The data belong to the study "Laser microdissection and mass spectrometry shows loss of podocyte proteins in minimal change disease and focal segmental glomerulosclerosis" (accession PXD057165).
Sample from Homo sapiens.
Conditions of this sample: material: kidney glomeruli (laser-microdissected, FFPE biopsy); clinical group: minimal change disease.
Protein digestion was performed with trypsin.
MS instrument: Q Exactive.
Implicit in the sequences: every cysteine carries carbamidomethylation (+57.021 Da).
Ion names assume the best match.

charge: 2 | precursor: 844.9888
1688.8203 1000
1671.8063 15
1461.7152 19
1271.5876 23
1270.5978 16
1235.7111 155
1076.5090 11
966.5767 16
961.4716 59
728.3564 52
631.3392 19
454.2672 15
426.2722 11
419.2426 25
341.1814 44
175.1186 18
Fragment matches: {"y1": 175.12, "b4": 341.18, "a5": 426.27, "b5": 454.27, "y9": 966.58, "y12": 1235.71}
Best candidate: TPAAIPATPVAVSQPIR - 90%
Mods: none
Calculated mass: 1687.9621 Da
Explained intensity: 17%
Bonds covered: 4 of 16
Species: Homo sapiens
Order not fixed by the main ion series: T1-A4, P6-T8, P9-I16